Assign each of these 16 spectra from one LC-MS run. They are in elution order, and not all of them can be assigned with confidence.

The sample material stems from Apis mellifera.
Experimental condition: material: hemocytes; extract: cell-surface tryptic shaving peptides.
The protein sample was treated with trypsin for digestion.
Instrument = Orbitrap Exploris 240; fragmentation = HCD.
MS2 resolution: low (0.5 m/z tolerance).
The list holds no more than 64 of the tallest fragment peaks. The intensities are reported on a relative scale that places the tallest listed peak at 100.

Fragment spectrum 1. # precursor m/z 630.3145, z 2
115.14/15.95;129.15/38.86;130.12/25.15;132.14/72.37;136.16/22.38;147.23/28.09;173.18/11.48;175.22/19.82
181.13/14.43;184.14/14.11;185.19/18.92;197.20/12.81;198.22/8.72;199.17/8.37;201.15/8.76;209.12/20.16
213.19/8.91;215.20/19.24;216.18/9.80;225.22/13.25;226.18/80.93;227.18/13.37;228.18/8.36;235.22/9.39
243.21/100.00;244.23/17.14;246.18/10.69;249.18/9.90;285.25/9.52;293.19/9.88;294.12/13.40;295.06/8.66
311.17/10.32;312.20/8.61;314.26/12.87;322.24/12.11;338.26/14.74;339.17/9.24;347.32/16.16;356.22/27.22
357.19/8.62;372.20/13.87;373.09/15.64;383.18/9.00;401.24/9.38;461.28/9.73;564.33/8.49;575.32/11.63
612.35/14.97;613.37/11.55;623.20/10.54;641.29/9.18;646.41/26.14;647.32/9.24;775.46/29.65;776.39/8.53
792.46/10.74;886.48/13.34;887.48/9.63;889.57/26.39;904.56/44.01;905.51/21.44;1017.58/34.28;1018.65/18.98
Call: NQLEEANNTVK
Conf.: secure
Not ruled out: -
Monoisotopic mass: 1258.6153 Da | Source protein: Golgin subfamily A member 4 (LOC725689, A0A7M7GU73) | Residues the ladder does not order: N1-Q2
Annotated peaks:
243.21 b2
226.18 b2-NH3
904.56 y8
129.15 y1-H2O
1017.58 y9
775.46 y7
147.23 y1
356.22 b3
646.41 y6
905.51 y8 13C
215.20 a2
1018.65 y9 13C
347.32 y3
338.26 b3-H2O
886.48 y8-H2O
225.22 b2-H2O
575.32 y5
246.18 y2
461.28 y4
647.32 y6 13C
357.19 b3 13C
776.39 y7 13C

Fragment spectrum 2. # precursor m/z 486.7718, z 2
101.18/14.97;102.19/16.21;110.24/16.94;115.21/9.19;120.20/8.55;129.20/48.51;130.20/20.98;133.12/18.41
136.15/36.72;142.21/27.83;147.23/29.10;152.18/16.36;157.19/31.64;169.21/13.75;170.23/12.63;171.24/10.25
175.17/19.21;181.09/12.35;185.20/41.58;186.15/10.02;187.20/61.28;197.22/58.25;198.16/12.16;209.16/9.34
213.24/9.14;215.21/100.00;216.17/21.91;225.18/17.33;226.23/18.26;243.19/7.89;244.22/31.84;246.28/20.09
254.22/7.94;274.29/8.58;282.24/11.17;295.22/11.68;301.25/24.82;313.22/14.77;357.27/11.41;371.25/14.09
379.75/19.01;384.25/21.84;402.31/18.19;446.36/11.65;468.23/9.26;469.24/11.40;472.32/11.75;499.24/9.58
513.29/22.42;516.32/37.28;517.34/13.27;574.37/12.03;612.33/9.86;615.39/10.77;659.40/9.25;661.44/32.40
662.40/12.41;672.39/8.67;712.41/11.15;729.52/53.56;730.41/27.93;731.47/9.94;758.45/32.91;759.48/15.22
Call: LTPSQAEVK
Conf.: secure
Not ruled out: -
Monoisotopic mass: 971.5288 Da | Source protein: Probable tRNA(His) guanylyltransferase (LOC410055, A0A7M7H4R0) | Residues the ladder does not order: L1-T2, A6-E7
Annotated peaks:
215.21 b2
187.20 a2
197.22 b2-H2O
129.20 y1-H2O
758.45 y7
661.44 y6
147.23 y1
246.28 y2
379.75 y7++
759.48 y7 13C
662.40 y6 13C
574.37 y5
446.36 y4
357.27 y3-H2O

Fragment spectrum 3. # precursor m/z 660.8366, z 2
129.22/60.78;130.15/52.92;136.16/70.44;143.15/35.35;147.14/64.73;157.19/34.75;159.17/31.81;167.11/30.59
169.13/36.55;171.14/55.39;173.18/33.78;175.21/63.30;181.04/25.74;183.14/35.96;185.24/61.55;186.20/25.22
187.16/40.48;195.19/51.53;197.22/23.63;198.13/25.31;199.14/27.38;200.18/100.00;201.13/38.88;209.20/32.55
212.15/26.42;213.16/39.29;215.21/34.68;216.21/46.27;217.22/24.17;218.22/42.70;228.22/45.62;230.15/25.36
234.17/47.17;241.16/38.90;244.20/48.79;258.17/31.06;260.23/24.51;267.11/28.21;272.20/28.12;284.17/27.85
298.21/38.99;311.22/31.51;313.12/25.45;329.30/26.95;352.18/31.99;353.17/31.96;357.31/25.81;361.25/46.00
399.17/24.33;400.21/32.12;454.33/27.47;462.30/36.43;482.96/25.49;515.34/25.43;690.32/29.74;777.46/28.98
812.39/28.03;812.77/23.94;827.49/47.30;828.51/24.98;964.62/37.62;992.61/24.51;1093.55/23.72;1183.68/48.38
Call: NLEHDTHISVR
Conf.: probable
Not ruled out: -
Monoisotopic mass: 1319.6582 Da | Source protein: Vesicular integral-membrane protein VIP36 isoform X1 (552816, A0A7M7M5L3) | Residues the ladder does not order: N1-L2, D5-I8, S9-V10
Annotated peaks:
200.18 a2
175.21 y1
827.49 y7
361.25 y3
228.22 b2
964.62 y8
157.19 y1-H2O
329.30 a3
357.31 b3
482.96 y8++
828.51 y7 13C
1093.55 y9

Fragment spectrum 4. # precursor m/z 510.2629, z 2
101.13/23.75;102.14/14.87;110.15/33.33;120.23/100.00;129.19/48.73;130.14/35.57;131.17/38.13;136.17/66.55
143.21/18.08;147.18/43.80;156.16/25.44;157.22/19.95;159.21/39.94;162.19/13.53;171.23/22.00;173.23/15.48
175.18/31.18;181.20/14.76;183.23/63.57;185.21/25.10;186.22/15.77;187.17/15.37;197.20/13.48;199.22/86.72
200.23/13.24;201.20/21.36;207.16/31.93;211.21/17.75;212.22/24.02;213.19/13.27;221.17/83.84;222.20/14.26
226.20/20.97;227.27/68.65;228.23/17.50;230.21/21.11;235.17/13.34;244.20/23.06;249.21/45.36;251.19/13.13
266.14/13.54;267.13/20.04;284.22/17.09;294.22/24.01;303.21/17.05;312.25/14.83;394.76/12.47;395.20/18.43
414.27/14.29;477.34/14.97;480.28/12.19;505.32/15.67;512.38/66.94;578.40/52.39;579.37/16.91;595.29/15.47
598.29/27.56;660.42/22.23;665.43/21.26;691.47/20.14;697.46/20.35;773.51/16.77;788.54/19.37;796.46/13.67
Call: QDIGTAMGVK
Conf.: probable
Not ruled out: -
Monoisotopic mass: 1018.5117 Da | Source protein: H/ACA snoRNP protein NHP2 (LOC552781, A0A7M7R8U9) | Residues the ladder does not order: Q1-D2, I3-G4, A6-M7, G8-V9
Annotated peaks:
129.19 y1-H2O
147.18 y1
101.13 a1
244.20 b2
226.20 b2-H2O
303.21 y3
505.32 y5
414.27 b4

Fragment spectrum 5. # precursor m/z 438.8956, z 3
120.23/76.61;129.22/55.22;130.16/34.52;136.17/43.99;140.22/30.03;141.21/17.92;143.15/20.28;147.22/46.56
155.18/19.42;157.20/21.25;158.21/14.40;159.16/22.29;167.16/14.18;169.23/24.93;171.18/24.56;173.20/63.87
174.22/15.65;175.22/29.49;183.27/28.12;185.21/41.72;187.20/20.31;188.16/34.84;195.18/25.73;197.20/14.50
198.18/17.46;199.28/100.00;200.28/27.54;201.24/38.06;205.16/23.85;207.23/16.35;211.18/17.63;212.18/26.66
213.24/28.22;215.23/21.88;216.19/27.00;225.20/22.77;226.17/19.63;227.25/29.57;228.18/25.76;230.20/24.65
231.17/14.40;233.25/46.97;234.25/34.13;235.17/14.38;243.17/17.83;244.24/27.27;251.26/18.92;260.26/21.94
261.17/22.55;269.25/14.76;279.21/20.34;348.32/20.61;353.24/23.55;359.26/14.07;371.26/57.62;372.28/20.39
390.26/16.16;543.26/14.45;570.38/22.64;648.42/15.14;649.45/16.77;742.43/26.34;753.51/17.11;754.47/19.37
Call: ILNTMEEIHSK
Conf.: secure
Not ruled out: -
Monoisotopic mass: 1313.6649 Da | Source protein: Poly [ADP-ribose] polymerase (552095, A0A7M7RB73) | Residues the ladder does not order: N3-M5, E6-I8
Annotated peaks:
199.28 a2
371.26 y3
129.22 y1-H2O
147.22 y1
234.25 y2
227.25 b2
216.19 y2-H2O
742.43 y6
353.24 y3-H2O
372.28 y3 13C

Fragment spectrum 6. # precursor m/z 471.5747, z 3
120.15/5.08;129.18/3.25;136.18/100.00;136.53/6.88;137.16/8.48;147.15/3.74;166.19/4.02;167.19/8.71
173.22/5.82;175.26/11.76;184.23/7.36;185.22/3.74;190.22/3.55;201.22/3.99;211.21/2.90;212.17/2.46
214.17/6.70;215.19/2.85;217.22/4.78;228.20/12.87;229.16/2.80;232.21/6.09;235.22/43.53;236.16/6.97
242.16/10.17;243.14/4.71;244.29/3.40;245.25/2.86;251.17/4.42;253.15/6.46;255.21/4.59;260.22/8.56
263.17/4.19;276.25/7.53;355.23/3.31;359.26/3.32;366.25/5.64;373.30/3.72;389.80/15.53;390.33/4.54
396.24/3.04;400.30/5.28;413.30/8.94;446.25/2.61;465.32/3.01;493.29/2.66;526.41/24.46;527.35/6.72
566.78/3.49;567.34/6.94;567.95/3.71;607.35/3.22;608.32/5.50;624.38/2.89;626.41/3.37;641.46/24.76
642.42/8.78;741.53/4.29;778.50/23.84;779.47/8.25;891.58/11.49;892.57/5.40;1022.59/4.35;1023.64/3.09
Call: YVQMIHDLHTR
Conf.: secure
Not ruled out: -
Monoisotopic mass: 1411.7031 Da | Source protein: Hexamerin 70b (Hex70b, Q6J4Q1) | Residues the ladder does not order: Y1-V2
Annotated peaks:
136.18 imm(Y)
235.22 a2
641.46 y5
526.41 y4
778.50 y6
389.80 y6++
175.26 y1
891.58 y7
413.30 y3
642.42 y5 13C
260.22 y6+++
779.47 y6 13C
276.25 y2
527.35 y4 13C
892.57 y7 13C
1022.59 y8
263.17 b2
373.30 b3-H2O
1023.64 y8 13C
396.24 y3-NH3

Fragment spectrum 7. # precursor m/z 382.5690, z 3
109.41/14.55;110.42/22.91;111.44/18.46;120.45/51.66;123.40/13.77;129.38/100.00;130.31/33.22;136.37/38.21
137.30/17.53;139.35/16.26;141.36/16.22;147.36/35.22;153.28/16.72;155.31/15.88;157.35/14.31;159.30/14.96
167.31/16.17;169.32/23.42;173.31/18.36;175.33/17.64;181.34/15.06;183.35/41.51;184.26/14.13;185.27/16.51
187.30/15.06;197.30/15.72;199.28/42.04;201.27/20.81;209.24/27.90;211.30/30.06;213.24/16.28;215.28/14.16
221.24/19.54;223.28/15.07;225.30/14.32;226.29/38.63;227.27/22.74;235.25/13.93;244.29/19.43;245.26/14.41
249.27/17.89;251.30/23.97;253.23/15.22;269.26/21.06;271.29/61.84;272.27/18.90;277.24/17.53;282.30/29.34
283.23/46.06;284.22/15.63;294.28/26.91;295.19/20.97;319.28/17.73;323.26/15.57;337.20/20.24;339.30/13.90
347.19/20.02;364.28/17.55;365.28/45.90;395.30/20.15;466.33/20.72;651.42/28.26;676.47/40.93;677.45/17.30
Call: LLDKPLATFK
Conf.: secure
Not ruled out: -
Monoisotopic mass: 1144.6856 Da | Source protein: Ribosome assembly factor mrt4 (LOC410200, A0A7M7R6H4) | Residues the ladder does not order: L1-K4, P5-L6
Annotated peaks:
199.28 a2
676.47 y6
147.36 y1
209.24 b2-H2O
294.28 y2
466.33 y4
395.30 y3
277.24 y2-NH3
677.45 y6 13C

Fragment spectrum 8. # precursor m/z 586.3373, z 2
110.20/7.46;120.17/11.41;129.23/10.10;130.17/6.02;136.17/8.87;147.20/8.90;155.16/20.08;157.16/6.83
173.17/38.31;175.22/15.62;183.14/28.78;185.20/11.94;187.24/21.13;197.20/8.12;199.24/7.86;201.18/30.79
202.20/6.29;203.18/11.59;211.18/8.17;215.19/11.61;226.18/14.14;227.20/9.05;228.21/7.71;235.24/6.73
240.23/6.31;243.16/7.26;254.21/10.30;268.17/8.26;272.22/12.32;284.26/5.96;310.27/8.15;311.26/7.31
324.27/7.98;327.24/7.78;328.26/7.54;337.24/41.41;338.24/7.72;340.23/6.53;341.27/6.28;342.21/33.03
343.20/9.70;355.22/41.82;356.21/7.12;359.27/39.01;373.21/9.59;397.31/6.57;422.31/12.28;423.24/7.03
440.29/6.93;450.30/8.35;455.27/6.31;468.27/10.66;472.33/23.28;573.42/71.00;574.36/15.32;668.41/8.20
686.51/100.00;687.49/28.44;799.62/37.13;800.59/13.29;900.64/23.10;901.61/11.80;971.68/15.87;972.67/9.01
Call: EAATILTLPSR
Conf.: secure
Not ruled out: -
Monoisotopic mass: 1170.6608 Da | Source protein: Apolipophorins (LOC408961, A0A7M7SQ18) | Residues the ladder does not order: E1-A2, P9-S10
Annotated peaks:
686.51 y6
573.42 y5
355.22 b4-H2O
359.27 y3
173.17 a2
799.62 y7
342.21 y3-NH3
201.18 b2
183.14 b2-H2O
687.49 y6 13C
472.33 y4
900.64 y8
971.68 y9
175.22 y1
574.36 y5 13C
800.59 y7 13C
272.22 b3
901.61 y8 13C
468.27 b5-H2O
254.21 b3-H2O
373.21 b4
972.67 y9 13C
157.16 y1-H2O
455.27 y4-NH3

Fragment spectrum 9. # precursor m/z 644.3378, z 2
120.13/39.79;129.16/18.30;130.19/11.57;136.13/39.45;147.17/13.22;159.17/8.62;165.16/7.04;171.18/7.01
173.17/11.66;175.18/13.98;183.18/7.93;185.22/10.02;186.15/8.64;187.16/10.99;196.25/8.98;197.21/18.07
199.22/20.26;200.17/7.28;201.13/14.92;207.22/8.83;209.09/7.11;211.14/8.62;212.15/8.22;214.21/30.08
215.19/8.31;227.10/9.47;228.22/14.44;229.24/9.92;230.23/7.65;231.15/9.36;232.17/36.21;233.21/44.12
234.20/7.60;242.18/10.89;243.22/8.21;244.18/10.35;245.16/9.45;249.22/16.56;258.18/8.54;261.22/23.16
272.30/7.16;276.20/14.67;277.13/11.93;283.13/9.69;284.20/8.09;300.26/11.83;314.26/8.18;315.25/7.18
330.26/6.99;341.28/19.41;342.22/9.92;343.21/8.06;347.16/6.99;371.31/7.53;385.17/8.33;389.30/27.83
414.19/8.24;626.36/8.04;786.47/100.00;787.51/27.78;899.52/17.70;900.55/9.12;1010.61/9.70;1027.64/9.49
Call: LFQLPNEVDGR
Conf.: secure
Not ruled out: -
Monoisotopic mass: 1286.6619 Da | Source protein: Uncharacterized protein LOC102655284 (LOC102655284, A0A7M7GZY7) | Residues the ladder does not order: L1-F2, P5-V8
Annotated peaks:
786.47 y7
233.21 a2
120.13 imm(F)
232.17 y2
214.21 y2-H2O
389.30 b3
787.51 y7 13C
261.22 b2
899.52 y8
175.18 y1
1027.64 y9
900.55 y8 13C
371.31 b3-H2O
330.26 y3-NH3
347.16 y3

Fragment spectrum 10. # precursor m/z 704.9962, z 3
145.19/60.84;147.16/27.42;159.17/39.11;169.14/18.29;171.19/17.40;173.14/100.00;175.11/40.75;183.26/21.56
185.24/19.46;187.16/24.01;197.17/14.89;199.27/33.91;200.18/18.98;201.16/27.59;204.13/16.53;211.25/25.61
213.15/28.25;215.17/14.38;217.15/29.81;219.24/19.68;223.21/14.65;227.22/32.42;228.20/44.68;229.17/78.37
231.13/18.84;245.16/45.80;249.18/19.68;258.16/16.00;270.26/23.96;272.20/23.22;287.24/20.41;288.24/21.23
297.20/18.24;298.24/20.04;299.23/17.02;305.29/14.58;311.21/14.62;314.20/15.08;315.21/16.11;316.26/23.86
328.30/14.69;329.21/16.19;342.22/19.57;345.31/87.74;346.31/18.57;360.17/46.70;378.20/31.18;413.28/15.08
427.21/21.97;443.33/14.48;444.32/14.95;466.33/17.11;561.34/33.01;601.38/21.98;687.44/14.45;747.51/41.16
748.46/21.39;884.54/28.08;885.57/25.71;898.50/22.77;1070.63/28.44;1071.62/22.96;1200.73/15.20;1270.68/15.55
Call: TAVQWEQAEGEHWTDGIR
Conf.: secure
Not ruled out: -
Monoisotopic mass: 2111.9661 Da | Source protein: Ribosome biogenesis protein BOP1 homolog (LOC551531, A0A7M7MQ21) | Residues the ladder does not order: T1-A2, Q4-Q7, A8-E9, G10-E11, T14-D15
Annotated peaks:
173.14 b2
345.31 y3
145.19 a2
747.51 y6
175.11 y1
159.17 imm(W)
561.34 y5
1070.63 y9
884.54 y7
270.26 y2-H2O
272.20 b3
1071.62 y9 13C
748.46 y6 13C
288.24 y2
1270.68 y11
328.30 y3-NH3
687.44 a6

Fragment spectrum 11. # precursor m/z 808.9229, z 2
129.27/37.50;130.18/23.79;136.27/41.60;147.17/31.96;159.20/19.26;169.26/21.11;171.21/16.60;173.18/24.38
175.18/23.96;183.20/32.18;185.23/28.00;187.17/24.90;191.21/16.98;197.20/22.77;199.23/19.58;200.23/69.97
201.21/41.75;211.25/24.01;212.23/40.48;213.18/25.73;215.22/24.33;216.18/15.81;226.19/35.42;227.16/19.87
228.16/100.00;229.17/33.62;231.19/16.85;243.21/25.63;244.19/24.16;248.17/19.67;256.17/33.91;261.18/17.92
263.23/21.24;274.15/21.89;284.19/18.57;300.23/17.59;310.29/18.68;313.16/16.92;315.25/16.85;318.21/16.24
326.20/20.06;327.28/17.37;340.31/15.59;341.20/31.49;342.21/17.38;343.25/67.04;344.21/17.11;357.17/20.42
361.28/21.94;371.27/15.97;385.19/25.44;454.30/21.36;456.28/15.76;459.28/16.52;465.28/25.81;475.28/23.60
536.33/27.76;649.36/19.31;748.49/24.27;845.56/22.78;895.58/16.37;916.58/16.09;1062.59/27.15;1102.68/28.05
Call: NLDIVTEEDLNTIK
Conf.: secure
Not ruled out: -
Monoisotopic mass: 1615.8305 Da | Source protein: Multifunctional protein ADE2 (LOC551966, A0A7M7RB19) | Residues the ladder does not order: N1-L2, T6-L10, T12-I13
Annotated peaks:
228.16 b2
200.23 a2
343.25 b3
129.27 y1-H2O
147.17 y1
1062.59 y9
243.21 y2-NH3
211.25 b2-NH3
475.28 y4
361.28 y3
326.20 b3-NH3
315.25 a3
456.28 b4

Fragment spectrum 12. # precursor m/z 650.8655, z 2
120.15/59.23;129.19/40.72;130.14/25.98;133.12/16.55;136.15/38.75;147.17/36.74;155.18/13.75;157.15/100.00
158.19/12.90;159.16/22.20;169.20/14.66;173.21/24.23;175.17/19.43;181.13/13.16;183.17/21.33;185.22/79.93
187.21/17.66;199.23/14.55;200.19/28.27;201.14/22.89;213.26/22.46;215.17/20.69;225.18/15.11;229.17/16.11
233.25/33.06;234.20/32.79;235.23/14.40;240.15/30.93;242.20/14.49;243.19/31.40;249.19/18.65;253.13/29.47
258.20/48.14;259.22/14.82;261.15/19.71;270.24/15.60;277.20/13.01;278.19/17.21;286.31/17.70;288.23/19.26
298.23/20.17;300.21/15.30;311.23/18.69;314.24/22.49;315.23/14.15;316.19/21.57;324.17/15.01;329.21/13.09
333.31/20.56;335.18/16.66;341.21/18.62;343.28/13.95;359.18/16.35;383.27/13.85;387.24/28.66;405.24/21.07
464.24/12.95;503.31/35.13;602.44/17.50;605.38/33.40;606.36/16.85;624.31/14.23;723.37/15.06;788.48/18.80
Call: ALEAQWVGLVSK
Conf.: secure
Not ruled out: -
Monoisotopic mass: 1299.7187 Da | Source protein: Pre-mRNA-splicing factor SPF27 (408527, A0A7M7GR33) | Residues the ladder does not order: A1-L2, A4-Q5, G8-L9
Annotated peaks:
157.15 a2
185.22 b2
129.19 y1-H2O
147.17 y1
503.31 y5
234.20 y2
314.24 b3
159.16 imm(W)
333.31 y3
788.48 y7
286.31 a3
602.44 y6

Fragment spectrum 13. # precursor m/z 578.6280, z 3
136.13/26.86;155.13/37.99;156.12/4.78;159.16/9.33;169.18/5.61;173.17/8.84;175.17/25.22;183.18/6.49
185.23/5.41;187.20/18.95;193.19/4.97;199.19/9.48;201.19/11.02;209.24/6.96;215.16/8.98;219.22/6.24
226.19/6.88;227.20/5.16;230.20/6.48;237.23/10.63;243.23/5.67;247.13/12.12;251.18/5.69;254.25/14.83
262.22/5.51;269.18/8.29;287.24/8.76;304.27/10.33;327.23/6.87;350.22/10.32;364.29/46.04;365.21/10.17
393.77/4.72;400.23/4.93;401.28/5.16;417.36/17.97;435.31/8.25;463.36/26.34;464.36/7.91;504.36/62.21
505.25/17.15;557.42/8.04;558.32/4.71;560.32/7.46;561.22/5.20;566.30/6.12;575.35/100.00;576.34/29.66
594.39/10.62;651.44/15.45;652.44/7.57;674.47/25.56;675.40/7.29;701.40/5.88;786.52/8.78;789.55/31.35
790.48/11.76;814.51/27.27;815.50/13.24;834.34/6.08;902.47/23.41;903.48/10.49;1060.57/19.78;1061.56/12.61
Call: ILHVMGYMDVASLER
Conf.: secure
Not ruled out: -
Monoisotopic mass: 1732.8640 Da | Source protein: Larval-specific very high density lipoprotein precursor (726182, A0A7M6UWP8) | Residues the ladder does not order: I1-H3
Annotated peaks:
575.35 y5
504.36 y4
364.29 b3
789.55 y7
576.34 y5 13C
814.51 b7
136.13 imm(Y)
463.36 b4
674.47 y6
175.17 y1
902.47 y8-H2O
1060.57 b9
417.36 y3
505.25 y4 13C
651.44 b6
815.50 b7 13C
1061.56 b9 13C
790.48 y7 13C
594.39 b5
903.48 y8-H2O 13C
304.27 y2
365.21 b3 13C
199.19 a2
287.24 y2-NH3
557.42 y5-H2O
652.44 b6 13C
675.40 y6 13C
400.23 y3-NH3

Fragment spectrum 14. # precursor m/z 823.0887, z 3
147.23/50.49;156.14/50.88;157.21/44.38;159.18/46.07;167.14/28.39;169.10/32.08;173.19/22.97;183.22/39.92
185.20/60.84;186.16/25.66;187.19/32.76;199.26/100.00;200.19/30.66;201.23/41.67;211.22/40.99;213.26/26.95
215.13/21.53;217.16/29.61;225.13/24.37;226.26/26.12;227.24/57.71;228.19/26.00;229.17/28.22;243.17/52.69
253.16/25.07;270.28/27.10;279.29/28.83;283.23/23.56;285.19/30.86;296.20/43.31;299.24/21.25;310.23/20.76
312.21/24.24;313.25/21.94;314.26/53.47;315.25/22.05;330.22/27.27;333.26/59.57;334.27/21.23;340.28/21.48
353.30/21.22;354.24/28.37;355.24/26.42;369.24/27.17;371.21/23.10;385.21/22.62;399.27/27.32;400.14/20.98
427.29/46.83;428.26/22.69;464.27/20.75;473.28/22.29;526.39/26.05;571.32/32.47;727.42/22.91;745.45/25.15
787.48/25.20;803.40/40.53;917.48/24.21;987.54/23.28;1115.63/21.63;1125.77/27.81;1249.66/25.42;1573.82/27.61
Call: IAPSELVGQPLITHEFSEADWK
Conf.: uncertain
Not ruled out: -
Annotated peaks:
185.20 b2
333.26 y2
147.23 y1
159.18 imm(W)
167.14 b2-H2O or y2++
369.24 b4
1249.66 y10

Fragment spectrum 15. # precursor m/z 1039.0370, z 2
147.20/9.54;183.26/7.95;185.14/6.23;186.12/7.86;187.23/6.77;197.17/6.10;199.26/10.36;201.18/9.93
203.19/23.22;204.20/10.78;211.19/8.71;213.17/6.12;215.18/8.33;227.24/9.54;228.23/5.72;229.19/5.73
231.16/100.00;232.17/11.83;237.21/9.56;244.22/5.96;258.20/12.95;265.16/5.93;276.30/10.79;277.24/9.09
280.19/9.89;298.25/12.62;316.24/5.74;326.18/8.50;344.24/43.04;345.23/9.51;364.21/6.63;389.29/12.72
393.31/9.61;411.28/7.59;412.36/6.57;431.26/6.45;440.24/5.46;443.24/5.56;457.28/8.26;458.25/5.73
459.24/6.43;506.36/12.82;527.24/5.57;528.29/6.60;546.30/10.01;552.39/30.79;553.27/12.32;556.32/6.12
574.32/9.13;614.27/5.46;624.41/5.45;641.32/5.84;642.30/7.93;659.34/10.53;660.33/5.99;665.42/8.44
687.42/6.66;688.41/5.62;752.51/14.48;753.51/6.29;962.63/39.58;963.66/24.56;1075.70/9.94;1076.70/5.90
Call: TEILSDNNDLPLSIYLEK
Conf.: secure
Not ruled out: -
Monoisotopic mass: 2076.0627 Da | Source protein: Glycosyltransferase 25 family member (LOC413713, A0A7M7LSN3) | Residues the ladder does not order: T1-E2, S5-D6, N7-D9, P11-L12
Annotated peaks:
231.16 b2
344.24 b3
962.63 y8
552.39 y4
963.66 y8 13C
203.19 a2
752.51 y6
258.20 y2-H2O
389.29 y3
553.27 y4 13C
276.30 y2
659.34 b6
1075.70 y9
147.20 y1
326.18 b3-H2O
665.42 y5
457.28 b4
753.51 y6 13C
213.17 b2-H2O
660.33 b6 13C
1076.70 y9 13C
641.32 b6-H2O
316.24 a3

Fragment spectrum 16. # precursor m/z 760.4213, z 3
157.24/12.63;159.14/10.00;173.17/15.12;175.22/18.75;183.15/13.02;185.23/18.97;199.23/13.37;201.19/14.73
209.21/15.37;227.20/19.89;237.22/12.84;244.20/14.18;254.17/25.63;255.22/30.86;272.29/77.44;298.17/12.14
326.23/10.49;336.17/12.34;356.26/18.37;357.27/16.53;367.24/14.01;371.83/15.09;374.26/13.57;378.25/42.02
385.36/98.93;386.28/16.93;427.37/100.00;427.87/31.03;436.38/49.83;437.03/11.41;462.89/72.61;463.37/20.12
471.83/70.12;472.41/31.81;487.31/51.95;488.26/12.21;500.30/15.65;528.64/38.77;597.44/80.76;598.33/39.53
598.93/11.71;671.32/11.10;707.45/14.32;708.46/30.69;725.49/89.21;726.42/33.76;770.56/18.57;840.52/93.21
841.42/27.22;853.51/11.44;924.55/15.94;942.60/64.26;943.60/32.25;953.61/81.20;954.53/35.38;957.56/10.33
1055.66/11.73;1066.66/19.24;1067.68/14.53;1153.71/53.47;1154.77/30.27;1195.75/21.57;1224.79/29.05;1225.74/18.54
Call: HVHLPSVTAIASLLDQPDLPR
Conf.: secure
Not ruled out: -
Monoisotopic mass: 2278.2434 Da | Source protein: Apolipophorins (LOC408961, A0A7M7SQ18) | Residues the ladder does not order: H1-V2, P5-S6
Annotated peaks:
385.36 y3
840.52 y7
725.49 y6
953.61 y8
597.44 y5
272.29 y2
471.83 b9++
942.60 b9
1153.71 y10
487.31 b4
436.38 b8++
598.33 y5 13C
528.64 b10++
954.53 y8 13C
726.42 y6 13C
943.60 b9 13C
1154.77 y10 13C
1224.79 y11
841.42 y7 13C
254.17 y2-H2O
1195.75 b12-H2O
1066.66 y9
175.22 y1
770.56 b7
1225.74 y11 13C
356.26 b3-H2O
386.28 y3 13C
924.55 b9-H2O
500.30 y4
209.21 a2
1067.68 y9 13C
707.45 y6-H2O
244.20 b4++
374.26 b3
237.22 b2
157.24 y1-H2O
488.26 b4 13C
1055.66 b10
853.51 b8-H2O
671.32 b6